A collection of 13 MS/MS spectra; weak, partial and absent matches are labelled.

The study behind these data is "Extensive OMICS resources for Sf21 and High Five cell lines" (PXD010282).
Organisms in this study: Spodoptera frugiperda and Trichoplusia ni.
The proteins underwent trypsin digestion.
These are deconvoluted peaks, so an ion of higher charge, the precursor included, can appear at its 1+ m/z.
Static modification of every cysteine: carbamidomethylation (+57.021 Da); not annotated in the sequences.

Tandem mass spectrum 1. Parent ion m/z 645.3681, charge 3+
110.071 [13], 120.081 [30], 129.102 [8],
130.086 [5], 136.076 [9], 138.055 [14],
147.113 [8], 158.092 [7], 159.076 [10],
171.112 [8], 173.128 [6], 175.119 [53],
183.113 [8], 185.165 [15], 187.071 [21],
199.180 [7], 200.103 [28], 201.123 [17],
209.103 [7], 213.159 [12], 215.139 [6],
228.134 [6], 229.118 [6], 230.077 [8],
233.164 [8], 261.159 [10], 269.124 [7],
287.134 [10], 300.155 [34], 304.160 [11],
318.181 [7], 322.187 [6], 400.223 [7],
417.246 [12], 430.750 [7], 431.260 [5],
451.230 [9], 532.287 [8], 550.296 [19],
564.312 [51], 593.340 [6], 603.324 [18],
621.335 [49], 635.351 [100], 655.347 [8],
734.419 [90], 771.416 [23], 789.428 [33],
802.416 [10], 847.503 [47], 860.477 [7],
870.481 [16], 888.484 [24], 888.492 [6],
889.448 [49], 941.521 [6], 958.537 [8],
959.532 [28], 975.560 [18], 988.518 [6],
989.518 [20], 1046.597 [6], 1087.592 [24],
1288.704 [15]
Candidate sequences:
#1 EVALHAPAVAQLVAFIER	confident
Fragment assignments:
| m/z | ion |
|---|---|
| 635.351 | y5 |
| 734.419 | y6 |
| 175.119 | y1 |
| 564.312 | y4 |
| 621.335 | b6 |
| 847.503 | y7 |
| 300.155 | b3 |
| 789.428 | b8 |
| 120.081 | Imm-F |
| 200.103 | int. AQ |
| 959.532 | b10 |
| 1087.592 | b11 |
| 771.416 | b8-H2O |
| 550.296 | b5 |
| 975.560 | y8 |
| 603.324 | b6-H2O |
| 201.123 | a2 |
| 870.481 | b9-H2O |
| 185.165 | int. LV-CO |
| 110.071 | Imm-H |
| 213.159 | int. LV |
| 417.246 | y3 |
| 304.160 | y2 |
| 261.159 | int. FI |
| 287.134 | y2-NH3 |
| 958.537 | y8-NH3 |
| 171.112 | int. VA |
| 532.287 | b5-H2O |
| 233.164 | int. FI-CO |
| 400.223 | y3-NH3 |
| 209.103 | int. HA |
| 318.181 | y5^2 |
| 158.092 | y1-NH3 |
| 229.118 | b2 |
| 1046.597 | y9 |
| 888.492 | b9 |
| 941.521 | b10-H2O |
| 322.187 | int. ALH |
| 593.340 | a6 |

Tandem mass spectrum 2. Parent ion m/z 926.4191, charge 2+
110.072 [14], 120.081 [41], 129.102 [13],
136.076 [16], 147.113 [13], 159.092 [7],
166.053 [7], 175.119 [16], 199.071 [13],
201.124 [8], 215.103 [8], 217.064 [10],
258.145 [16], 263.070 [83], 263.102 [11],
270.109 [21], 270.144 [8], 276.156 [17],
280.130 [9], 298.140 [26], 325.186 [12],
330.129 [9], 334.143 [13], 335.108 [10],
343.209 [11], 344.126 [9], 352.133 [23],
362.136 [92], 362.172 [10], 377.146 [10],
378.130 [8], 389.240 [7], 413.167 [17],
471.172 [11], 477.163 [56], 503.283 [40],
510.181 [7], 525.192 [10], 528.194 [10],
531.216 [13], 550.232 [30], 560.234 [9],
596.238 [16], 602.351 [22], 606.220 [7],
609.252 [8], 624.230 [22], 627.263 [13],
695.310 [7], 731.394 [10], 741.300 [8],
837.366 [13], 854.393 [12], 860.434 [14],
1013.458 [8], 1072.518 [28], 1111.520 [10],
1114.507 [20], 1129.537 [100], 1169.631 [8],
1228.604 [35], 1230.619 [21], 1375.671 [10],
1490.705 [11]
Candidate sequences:
#1 M[Oxidation]DVDFVGPDEEVNIEK	confident
Fragment assignments:
| m/z | ion |
|---|---|
| 1129.537 | y10 |
| 362.136 | b3 |
| 263.070 | b2 |
| 477.163 | b4 |
| 120.081 | Imm-F |
| 503.283 | y4 |
| 1228.604 | y11 |
| 1072.518 | y9 |
| 298.140 | b3-CH4SO |
| 624.230 | b5 |
| 602.351 | y5 |
| 270.109 | int. GPD |
| 276.156 | y2 |
| 413.167 | b4-CH4SO |
| 258.145 | y2-H2O |
| 596.238 | a5 |
| 860.434 | y7 |
| 199.071 | b2-CH4SO |
| 334.143 | a3 |
| 147.113 | y1 |
| 129.102 | y1-H2O |
| 263.102 | int. DF |
| 471.172 | int. PDEE |
| 1490.705 | y13 |
| 1375.671 | y12 |
| 1111.520 | y10-H2O |
| 362.172 | int. VDF |
| 731.394 | y6 |
| 560.234 | b5-CH4SO |
| 330.129 | int. DVD |
| 344.126 | b3-H2O |
| 215.103 | int. DV |
| 389.240 | y3 |
| 606.220 | b5-H2O |

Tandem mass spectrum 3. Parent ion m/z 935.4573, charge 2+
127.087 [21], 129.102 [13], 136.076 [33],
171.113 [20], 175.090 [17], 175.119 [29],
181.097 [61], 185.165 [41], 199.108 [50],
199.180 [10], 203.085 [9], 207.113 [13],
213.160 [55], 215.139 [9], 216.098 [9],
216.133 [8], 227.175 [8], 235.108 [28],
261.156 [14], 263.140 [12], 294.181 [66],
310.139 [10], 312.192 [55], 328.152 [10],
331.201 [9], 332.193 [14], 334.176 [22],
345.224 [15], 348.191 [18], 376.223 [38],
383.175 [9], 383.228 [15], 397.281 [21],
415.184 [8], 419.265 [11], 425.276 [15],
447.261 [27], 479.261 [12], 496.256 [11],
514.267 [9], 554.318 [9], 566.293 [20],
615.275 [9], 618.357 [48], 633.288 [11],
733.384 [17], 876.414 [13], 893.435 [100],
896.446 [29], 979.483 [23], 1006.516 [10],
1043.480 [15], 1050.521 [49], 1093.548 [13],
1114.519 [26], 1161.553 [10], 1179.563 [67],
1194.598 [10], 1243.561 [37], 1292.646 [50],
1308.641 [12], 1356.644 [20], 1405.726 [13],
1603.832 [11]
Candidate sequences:
#1 AMPTLIEAM[Oxidation]YDSSVAVR	confident
Fragment assignments:
| m/z | ion |
|---|---|
| 1179.563 | y11-CH4SO |
| 294.181 | int. PTL-H2O |
| 312.192 | int. PTL |
| 1292.646 | y12-CH4SO |
| 1050.521 | y10-CH4SO |
| 618.357 | y6 |
| 1243.561 | y11 |
| 136.076 | Imm-Y |
| 175.119 | y1 |
| 896.446 | y8 |
| 1114.519 | y10 |
| 979.483 | y9-CH4SO |
| 1356.644 | y12 |
| 175.090 | a2 |
| 733.384 | y7 |
| 345.224 | y3 |
| 425.276 | int. PTLI |
| 1043.480 | y9 |
| 1405.726 | y13-CH4SO |
| 496.256 | b5-H2O |
| 1603.832 | y15-CH4SO |
| 554.318 | int. PTLIE |
| 203.085 | b2 |
| 383.175 | b4-H2O |
| 514.267 | b5 |

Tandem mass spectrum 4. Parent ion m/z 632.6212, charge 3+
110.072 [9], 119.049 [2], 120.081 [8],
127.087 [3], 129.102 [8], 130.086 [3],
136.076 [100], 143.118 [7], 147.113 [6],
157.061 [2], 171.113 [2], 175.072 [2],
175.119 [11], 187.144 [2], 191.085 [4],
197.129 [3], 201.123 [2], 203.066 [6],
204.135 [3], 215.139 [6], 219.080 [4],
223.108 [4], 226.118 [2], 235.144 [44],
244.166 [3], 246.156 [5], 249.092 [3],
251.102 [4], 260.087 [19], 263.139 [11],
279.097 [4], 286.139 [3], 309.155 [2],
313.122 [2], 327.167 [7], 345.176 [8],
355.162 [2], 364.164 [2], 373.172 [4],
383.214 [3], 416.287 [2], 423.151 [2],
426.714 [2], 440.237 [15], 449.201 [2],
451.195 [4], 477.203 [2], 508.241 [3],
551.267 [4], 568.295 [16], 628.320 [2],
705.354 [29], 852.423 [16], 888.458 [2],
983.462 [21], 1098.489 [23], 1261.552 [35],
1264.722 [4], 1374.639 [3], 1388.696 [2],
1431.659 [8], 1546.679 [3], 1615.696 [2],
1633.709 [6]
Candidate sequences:
#1 VYSDGIYDMFHQGHAR	confident
Fragment assignments:
| m/z | ion |
|---|---|
| 136.076 | Imm-Y |
| 235.144 | a2 |
| 1261.552 | y10 |
| 705.354 | y6 |
| 1098.489 | y9 |
| 983.462 | y8 |
| 260.087 | int. SDG |
| 568.295 | y5 |
| 852.423 | y7 |
| 440.237 | y4 |
| 263.139 | b2 |
| 175.119 | y1 |
| 110.072 | Imm-H |
| 1431.659 | y12 |
| 120.081 | Imm-F |
| 143.118 | int. GI-CO |
| 1633.709 | y14 |
| 203.066 | int. SD |
| 246.156 | y2 |
| 279.097 | int. YD |
| 373.172 | int. SDGI |
| 223.108 | int. YS-CO |
| 251.102 | int. YS |
| 551.267 | y5-NH3 |
| 383.214 | y3 |
| 1374.639 | y11 |
| 286.139 | int. DGI |
| 1546.679 | y13 |
| 171.113 | int. GI |
| 1615.696 | y14-H2O |
| 426.714 | y7^2 |
| 175.072 | int. SD-CO |
| 449.201 | int. DGIY |
| 423.151 | int. YSDG |

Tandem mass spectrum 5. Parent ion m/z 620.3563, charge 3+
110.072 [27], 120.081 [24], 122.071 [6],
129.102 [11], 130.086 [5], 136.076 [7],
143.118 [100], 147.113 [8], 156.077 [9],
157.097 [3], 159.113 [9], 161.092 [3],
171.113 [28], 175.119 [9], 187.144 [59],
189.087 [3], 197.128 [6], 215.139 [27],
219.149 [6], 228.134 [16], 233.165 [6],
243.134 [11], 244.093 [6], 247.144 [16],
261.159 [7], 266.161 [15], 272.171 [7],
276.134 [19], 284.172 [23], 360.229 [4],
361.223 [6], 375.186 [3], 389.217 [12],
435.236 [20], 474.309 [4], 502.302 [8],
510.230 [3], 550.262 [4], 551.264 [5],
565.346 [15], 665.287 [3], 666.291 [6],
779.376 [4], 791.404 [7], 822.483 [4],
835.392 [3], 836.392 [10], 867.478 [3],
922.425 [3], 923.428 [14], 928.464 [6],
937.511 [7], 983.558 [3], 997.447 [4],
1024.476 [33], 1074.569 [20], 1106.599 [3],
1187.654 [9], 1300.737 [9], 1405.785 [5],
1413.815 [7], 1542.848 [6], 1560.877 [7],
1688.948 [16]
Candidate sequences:
#1 AVGAFILLHDKEPAIHK	confident
Fragment assignments:
| m/z | ion |
|---|---|
| 143.118 | a2 |
| 171.113 | b2 |
| 110.072 | Imm-H |
| 120.081 | Imm-F |
| 284.172 | y2 |
| 1074.569 | y9 |
| 276.134 | int. GAF |
| 1688.948 | y15 |
| 228.134 | b3 |
| 266.161 | y2-H2O |
| 565.346 | y5 |
| 389.217 | int. GAFI |
| 129.102 | y1-H2O |
| 1187.654 | y10 |
| 1300.737 | y11 |
| 147.113 | y1 |
| 261.159 | int. FI |
| 1560.877 | y13 |
| 937.511 | y8 |
| 1413.815 | y12 |
| 233.165 | int. FI-CO |
| 130.086 | y1-NH3 |
| 822.483 | y7 |
| 510.230 | int. HDKE |
| 157.097 | int. VG |

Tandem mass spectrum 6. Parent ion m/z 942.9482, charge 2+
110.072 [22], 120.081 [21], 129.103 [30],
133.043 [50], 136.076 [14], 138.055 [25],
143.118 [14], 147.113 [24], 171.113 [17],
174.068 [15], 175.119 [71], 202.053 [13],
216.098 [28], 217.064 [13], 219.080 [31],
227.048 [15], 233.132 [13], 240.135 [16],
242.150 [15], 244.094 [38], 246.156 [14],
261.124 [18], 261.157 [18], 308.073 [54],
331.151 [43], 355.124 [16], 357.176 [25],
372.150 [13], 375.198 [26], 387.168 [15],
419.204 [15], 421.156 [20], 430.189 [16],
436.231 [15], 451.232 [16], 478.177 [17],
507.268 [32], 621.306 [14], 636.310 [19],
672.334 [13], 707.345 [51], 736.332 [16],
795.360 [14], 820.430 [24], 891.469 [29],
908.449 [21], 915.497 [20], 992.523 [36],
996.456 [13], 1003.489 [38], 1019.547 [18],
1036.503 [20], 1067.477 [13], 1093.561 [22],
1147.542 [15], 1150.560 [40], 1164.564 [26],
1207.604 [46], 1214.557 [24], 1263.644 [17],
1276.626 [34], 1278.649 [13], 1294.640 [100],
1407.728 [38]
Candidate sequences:
#1 VSQDQLFAM[Oxidation]IDM[Oxidation]VNNK	probable
Fragment assignments:
| m/z | ion |
|---|---|
| 1150.560 | y10-CH4SO |
| 1003.489 | y9-CH4SO |
| 129.103 | y1-H2O |
| 375.198 | y3 |
| 147.113 | y1 |
| 1214.557 | y10 |
| 120.081 | Imm-F |
| 261.157 | y2 |
| 1263.644 | y11-CH4SO |
| 430.189 | b4 |
| 736.332 | y6 |
| 621.306 | y5 |
| 1067.477 | y9 |
| 996.456 | y8 |
| 672.334 | y6-CH4SO |

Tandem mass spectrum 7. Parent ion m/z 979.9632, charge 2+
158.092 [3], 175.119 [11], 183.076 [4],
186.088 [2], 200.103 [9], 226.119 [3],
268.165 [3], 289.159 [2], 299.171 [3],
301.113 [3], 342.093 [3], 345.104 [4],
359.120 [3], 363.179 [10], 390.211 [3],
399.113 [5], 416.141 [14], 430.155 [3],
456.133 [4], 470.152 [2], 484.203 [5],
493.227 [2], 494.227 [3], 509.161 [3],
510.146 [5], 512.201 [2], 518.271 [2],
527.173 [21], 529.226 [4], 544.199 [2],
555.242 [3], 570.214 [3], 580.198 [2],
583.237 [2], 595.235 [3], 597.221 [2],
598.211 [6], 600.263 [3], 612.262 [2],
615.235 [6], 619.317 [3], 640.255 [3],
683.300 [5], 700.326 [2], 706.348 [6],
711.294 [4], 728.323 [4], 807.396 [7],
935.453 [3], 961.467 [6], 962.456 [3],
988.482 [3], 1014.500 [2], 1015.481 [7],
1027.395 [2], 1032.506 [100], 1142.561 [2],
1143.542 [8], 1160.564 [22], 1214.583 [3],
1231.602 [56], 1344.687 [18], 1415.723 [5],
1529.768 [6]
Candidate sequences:
#1 QSAGGQPAPAPAGAYM[Oxidation]AQNR	possible
Fragment assignments:
| m/z | ion |
|---|---|
| 175.119 | y1 |
| 1143.542 | b14-H2O |
| 1015.481 | b12-H2O |
| 529.226 | b6 |
| 962.456 | b11 |
| 158.092 | y1-NH3 |
| 512.201 | b6-NH3 |
| 289.159 | y2 |

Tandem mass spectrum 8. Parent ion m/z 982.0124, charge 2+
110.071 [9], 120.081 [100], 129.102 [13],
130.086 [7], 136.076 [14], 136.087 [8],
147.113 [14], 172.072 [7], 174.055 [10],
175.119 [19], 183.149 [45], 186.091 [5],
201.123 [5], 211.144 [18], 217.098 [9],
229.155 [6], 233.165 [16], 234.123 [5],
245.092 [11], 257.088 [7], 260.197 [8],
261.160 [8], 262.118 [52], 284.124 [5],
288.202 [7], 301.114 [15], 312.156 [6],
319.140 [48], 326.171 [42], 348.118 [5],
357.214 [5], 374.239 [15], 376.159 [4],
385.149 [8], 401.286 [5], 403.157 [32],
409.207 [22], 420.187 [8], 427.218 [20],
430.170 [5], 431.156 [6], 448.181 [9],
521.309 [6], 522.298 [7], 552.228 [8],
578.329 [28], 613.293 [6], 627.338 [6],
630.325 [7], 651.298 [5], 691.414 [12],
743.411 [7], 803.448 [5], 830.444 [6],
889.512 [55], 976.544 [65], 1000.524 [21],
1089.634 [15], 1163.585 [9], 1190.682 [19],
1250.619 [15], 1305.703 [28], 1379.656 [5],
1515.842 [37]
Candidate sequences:
#1 FNGEPIDTISPTLGFNIK	confident
Fragment assignments:
| m/z | ion |
|---|---|
| 120.081 | Imm-F |
| 976.544 | y9 |
| 889.512 | y8 |
| 262.118 | b2 |
| 319.140 | b3 |
| 183.149 | int. PI-CO |
| 326.171 | int. PID |
| 1515.842 | y14 |
| 578.329 | y5 |
| 1305.703 | y12 |
| 427.218 | int. PIDT |
| 1190.682 | y11 |
| 211.144 | int. PI |
| 301.114 | int. NGE |
| 1089.634 | y10 |
| 374.239 | y3 |
| 147.113 | y1 |
| 129.102 | y1-H2O |
| 691.414 | y6 |
| 245.092 | b2-NH3 |
| 448.181 | b4 |
| 420.187 | a4 |
| 260.197 | y2 |
| 130.086 | y1-NH3 |
| 172.072 | int. NG |
| 630.325 | int. PTLGFN |
| 521.309 | y4 |
| 431.156 | b4-NH3 |
| 627.338 | int. PIDTIS |
| 234.123 | a2 |
| 430.170 | b4-H2O |
| 357.214 | y3-NH3 |
| 201.123 | int. IS |
| 284.124 | int. GEP |

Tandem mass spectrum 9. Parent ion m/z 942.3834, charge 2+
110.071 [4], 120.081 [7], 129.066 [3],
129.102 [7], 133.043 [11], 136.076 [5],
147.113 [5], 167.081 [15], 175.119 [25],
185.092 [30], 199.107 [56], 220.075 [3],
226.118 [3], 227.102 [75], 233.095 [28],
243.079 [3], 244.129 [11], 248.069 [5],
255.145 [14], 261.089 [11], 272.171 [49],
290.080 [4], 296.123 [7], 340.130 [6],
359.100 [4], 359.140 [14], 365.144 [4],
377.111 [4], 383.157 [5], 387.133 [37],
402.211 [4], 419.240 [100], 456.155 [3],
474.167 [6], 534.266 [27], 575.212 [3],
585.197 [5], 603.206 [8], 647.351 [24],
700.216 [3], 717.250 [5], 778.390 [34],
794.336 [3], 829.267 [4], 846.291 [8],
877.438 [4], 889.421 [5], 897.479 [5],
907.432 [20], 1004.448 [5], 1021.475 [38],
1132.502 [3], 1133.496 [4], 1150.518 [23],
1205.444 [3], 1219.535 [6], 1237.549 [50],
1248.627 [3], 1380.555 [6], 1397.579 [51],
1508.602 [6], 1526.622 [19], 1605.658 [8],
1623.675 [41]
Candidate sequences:
#1 EMPECSENEMLDFPR	confident
Fragment assignments:
| m/z | ion |
|---|---|
| 419.240 | y3 |
| 227.102 | int. PE |
| 199.107 | int. PE-CO |
| 1397.579 | y11 |
| 1237.549 | y10 |
| 272.171 | y2 |
| 1623.675 | y13 |
| 1021.475 | y8 |
| 387.133 | int. PEC |
| 778.390 | y6 |
| 233.095 | a2 |
| 534.266 | y4 |
| 175.119 | y1 |
| 647.351 | y5 |
| 1150.518 | y9 |
| 907.432 | y7 |
| 1526.622 | y12 |
| 255.145 | y2-NH3 |
| 133.043 | Imm-C(cam) |
| 261.089 | b2 |
| 1605.658 | y13-H2O |
| 603.206 | int. PECSE |
| 120.081 | Imm-F |
| 1380.555 | y11-NH3 |
| 1219.535 | y10-H2O |
| 340.130 | b3-H2O |
| 474.167 | int. PECS |
| 1508.602 | y12-H2O |
| 1004.448 | y8-NH3 |
| 248.069 | int. CS |
| 889.421 | y7-H2O |
| 717.250 | int. PECSEN |
| 377.111 | int. ECS |
| 359.100 | int. ECS-H2O |
| 290.080 | int. EC |
| 1133.496 | y9-NH3 |
| 402.211 | y3-NH3 |
| 220.075 | int. CS-CO |
| 1132.502 | y9-H2O |
| 243.079 | b2-H2O |

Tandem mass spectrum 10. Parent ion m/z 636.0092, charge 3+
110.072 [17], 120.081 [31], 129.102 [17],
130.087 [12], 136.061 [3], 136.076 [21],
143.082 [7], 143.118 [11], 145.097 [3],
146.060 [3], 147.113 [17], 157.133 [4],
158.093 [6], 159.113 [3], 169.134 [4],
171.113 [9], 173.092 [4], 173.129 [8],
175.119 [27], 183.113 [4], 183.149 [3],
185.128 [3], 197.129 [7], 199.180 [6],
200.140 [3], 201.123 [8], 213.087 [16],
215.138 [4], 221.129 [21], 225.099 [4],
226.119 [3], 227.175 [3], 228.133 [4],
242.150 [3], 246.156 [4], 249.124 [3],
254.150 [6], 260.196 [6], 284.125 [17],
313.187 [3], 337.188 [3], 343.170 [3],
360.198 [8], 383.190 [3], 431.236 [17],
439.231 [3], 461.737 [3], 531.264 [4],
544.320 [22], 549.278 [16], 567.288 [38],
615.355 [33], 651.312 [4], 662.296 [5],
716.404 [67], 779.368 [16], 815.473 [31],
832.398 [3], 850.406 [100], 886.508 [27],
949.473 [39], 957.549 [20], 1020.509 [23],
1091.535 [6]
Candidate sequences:
#1 HSGVSVPDAVAAVTALANAR	confident
Fragment assignments:
| m/z | ion |
|---|---|
| 850.406 | b9 |
| 716.404 | y7 |
| 949.473 | b10 |
| 567.288 | b6 |
| 615.355 | y6 |
| 815.473 | y8 |
| 175.119 | y1 |
| 886.508 | y9 |
| 1020.509 | b11 |
| 544.320 | y5 |
| 957.549 | y10 |
| 110.072 | Imm-H |
| 284.125 | int. PDA |
| 431.236 | y4 |
| 779.368 | b8 |
| 213.087 | int. PD |
| 549.278 | b6-H2O |
| 143.118 | int. AV-CO |
| 171.113 | int. AV |
| 360.198 | y3 |
| 173.129 | int. VT-CO |
| 201.123 | int. VT |
| 197.129 | int. VP |
| 143.082 | int. AA |
| 158.093 | y1-NH3 |
| 225.099 | b2 |
| 169.134 | int. VP-CO |
| 157.133 | int. AL-CO |
| 173.092 | int. TA |
| 246.156 | y2 |
| 183.113 | int. VT-H2O |
| 242.150 | int. AVA |
| 313.187 | int. AVAA |
| 832.398 | b9-H2O |
| 185.128 | int. AL |
| 145.097 | int. TA-CO |
| 343.170 | y3-NH3 |
| 383.190 | int. VPDA |

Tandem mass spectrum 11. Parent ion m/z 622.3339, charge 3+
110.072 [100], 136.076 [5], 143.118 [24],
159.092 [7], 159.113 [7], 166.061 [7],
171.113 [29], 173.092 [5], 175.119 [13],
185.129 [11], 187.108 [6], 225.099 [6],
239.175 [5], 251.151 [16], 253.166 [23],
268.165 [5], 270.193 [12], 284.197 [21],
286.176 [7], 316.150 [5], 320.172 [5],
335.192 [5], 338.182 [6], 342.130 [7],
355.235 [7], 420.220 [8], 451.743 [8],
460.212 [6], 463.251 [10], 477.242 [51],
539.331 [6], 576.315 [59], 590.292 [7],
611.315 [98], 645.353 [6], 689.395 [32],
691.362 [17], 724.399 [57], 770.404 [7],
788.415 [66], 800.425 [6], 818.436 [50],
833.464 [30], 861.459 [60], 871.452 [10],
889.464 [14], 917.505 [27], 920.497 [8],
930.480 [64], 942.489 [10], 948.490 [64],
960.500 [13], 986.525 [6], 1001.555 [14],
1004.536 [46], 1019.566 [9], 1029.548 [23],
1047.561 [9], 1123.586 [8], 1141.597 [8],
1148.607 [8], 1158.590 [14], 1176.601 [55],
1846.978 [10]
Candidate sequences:
#1 LRPEDIHSVEIVGGSTR	confident
Fragment assignments:
| m/z | ion |
|---|---|
| 110.072 | Imm-H |
| 611.315 | b5 |
| 930.480 | b8-H2O |
| 948.490 | b8 |
| 861.459 | b7 |
| 576.315 | y6 |
| 724.399 | b6 |
| 1176.601 | b10 |
| 477.242 | y5 |
| 818.436 | y8 |
| 1004.536 | y10 |
| 689.395 | y7 |
| 833.464 | a7 |
| 917.505 | y9 |
| 1029.548 | b9-H2O |
| 253.166 | b2-NH3 |
| 251.151 | int. IH |
| 1158.590 | b10-H2O |
| 175.119 | y1 |
| 270.193 | b2 |
| 1047.561 | b9 |
| 1019.566 | a9 |
| 1148.607 | a10 |
| 420.220 | y4 |
| 920.497 | a8 |
| 1141.597 | y11 |
| 1123.586 | y11-H2O |
| 159.113 | int. SV-CO |
| 342.130 | int. PED |
| 800.425 | y8-H2O |
| 225.099 | int. HS |
| 645.353 | b11^2 |
| 986.525 | y10-H2O |
| 187.108 | int. SV |
| 338.182 | int. IHS |
| 460.212 | y5-NH3 |
| 320.172 | int. IHS-H2O |
| 316.150 | int. SVE |

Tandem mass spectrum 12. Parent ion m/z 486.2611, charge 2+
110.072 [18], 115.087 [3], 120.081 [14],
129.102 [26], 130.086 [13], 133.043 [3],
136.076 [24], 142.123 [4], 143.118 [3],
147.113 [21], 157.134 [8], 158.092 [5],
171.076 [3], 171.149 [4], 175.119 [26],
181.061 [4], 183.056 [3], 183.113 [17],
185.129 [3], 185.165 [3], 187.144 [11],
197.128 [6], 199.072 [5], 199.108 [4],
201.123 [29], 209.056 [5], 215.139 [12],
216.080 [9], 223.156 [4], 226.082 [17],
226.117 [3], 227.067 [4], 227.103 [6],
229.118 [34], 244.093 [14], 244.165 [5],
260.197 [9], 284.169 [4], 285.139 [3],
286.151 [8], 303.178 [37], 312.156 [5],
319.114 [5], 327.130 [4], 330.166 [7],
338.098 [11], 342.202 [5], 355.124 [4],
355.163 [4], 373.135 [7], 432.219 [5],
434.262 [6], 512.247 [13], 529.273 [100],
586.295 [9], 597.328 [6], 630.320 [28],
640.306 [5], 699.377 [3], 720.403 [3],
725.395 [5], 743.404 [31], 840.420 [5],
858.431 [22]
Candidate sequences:
#1 LDLTPEQR	confident
Fragment assignments:
| m/z | ion |
|---|---|
| 529.273 | y4 |
| 303.178 | y2 |
| 229.118 | b2 |
| 743.404 | y6 |
| 201.123 | a2 |
| 630.320 | y5 |
| 175.119 | y1 |
| 858.431 | y7 |
| 512.247 | y4-NH3 |
| 215.139 | int. LT |
| 187.144 | int. LT-CO |
| 286.151 | y2-NH3 |
| 330.166 | int. DLT |
| 197.128 | int. LT-H2O |
| 227.103 | int. PE |
| 342.202 | b3 |
| 432.219 | y3 |
| 725.395 | y6-H2O |
| 312.156 | int. DLT-H2O |
| 158.092 | y1-NH3 |
| 840.420 | y7-H2O |
| 355.163 | int. PEQ |
| 199.108 | int. TP |

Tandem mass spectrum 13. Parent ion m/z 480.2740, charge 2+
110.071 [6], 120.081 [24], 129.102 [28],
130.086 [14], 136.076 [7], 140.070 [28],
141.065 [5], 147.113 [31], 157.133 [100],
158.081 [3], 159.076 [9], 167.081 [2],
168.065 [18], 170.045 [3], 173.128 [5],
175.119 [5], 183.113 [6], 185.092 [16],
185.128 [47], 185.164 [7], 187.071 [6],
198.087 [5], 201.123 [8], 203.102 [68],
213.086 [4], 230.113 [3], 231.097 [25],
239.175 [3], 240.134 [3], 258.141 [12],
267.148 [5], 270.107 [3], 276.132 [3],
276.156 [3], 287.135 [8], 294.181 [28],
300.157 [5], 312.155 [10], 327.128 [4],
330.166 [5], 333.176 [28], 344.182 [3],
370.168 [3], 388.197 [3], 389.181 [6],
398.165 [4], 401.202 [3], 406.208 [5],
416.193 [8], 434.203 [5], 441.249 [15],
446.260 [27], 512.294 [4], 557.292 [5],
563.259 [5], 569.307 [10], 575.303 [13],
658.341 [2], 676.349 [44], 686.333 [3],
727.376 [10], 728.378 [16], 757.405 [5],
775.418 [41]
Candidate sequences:
#1 ALVTELGEK	confident
Fragment assignments:
| m/z | ion |
|---|---|
| 157.133 | a2 |
| 203.102 | int. TE-CO |
| 185.128 | b2 |
| 676.349 | y6 |
| 775.418 | y7 |
| 147.113 | y1 |
| 129.102 | y1-H2O |
| 333.176 | y3 |
| 446.260 | y4 |
| 231.097 | int. TE |
| 130.086 | y1-NH3 |
| 575.303 | y5 |
| 258.141 | y2-H2O |
| 159.076 | int. GE-CO |
| 201.123 | int. VT |
| 187.071 | int. GE |
| 183.113 | int. VT-H2O |
| 173.128 | int. VT-CO |
| 557.292 | y5-H2O |
| 330.166 | y6-NH3^2 |
| 757.405 | y7-H2O |
| 300.157 | int. ELG |
| 213.086 | int. TE-H2O |
| 276.156 | y2 |
| 344.182 | int. TEL |
| 401.202 | int. TELG |
| 658.341 | y6-H2O |